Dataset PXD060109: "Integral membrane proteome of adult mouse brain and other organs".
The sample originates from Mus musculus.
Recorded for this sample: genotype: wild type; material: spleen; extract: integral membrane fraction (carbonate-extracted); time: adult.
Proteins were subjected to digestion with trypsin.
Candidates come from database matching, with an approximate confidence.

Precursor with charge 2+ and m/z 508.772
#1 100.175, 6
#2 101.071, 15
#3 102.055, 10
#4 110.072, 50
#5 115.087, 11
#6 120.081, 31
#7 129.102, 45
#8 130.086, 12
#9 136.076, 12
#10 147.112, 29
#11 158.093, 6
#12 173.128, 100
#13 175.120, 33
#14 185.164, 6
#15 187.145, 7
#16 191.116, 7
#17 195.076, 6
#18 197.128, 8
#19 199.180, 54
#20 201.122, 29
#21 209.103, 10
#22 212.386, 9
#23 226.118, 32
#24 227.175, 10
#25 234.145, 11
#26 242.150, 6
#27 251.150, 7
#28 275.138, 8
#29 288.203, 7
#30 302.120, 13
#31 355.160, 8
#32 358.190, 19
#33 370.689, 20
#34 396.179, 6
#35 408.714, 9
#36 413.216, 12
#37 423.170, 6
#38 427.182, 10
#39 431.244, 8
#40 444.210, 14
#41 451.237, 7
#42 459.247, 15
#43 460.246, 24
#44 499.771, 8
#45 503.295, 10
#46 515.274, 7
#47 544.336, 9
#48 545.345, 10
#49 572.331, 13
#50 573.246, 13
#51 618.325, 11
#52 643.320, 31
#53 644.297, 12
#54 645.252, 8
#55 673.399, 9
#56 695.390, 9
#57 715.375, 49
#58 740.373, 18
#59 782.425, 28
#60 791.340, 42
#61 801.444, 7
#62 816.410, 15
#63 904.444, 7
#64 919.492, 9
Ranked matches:
1) SLTPDNTIR	very high
Modified residues: none; Backbone bonds with an ion: 6 of 8; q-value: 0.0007; Protein: Sialin (Slc17a5, Q8BN82); Location: 446-454; Species: Mus musculus; Order not fixed by the main ion series: S1-L2, N6-T7
Annotation: y1-NH3 = 158.09; a2 = 173.13; y1 = 175.12; b2 = 201.12; y2 = 288.20; y6 2+ = 358.19; y7 2+ = 408.71; internal DNTI = 444.21; prec-H2O 2+ = 499.77; y4 = 503.30; y5 = 618.33; y6 = 715.38; y7 = 816.41